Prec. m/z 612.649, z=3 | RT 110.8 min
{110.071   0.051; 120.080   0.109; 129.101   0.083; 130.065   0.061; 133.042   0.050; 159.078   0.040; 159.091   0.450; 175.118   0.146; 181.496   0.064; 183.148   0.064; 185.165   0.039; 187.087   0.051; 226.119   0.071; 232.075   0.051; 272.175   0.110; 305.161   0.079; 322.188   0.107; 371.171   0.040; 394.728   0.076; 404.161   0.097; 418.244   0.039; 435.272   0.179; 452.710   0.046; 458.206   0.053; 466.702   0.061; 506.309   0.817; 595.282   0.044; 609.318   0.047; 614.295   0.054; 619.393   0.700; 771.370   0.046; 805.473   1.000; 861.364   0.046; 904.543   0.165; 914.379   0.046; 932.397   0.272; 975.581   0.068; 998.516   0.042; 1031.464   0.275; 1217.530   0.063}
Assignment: DKC[Carbamidomethyl]PLSC[Carbamidomethyl]AVWLALFR
Est. probability: 0.99
Modified residues: carbamidomethylation on C3 and carbamidomethylation on C7
Formula: C83H130N22O21S2
Monoisotopic mass: 1834.9222 Da
Backbone bonds with an ion: 10 of 14
Protein match: 3-hydroxyisobutyryl-CoA hydrolase (TGME49_224090, S8GER1)
Species: Toxoplasma gondii
Assigned peaks: Imm-F at 120.080, Imm-C(cam) at 133.042, Imm-W at 159.091, y1+ at 175.118, b2-H2O+ at 226.119, int(C[Carbamidomethyl]A) at 232.075, y2-NH3+ at 305.161, y2+ at 322.188, y6-NH3++ at 394.728, b3+ at 404.161, y3-NH3+ at 418.244, y3+ at 435.272, int(C[Carbamidomethyl]PLS) at 458.206, b8++ at 466.702, y4+ at 506.309, b5+ at 614.295, y5+ at 619.393, y6+ at 805.473, b7+ at 861.364, y7+ at 904.543, b8-H2O+ at 914.379, b8+ at 932.397, y8+ at 975.581, b9+ at 1031.464

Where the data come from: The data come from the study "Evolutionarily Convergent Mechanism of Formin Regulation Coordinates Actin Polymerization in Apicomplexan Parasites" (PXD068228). The material is from Toxoplasma gondii ME49. Sample details: strain: ME49; extract: in-gel tryptic digest. The protein sample was treated with trypsin for digestion. The instrument used was Orbitrap Eclipse.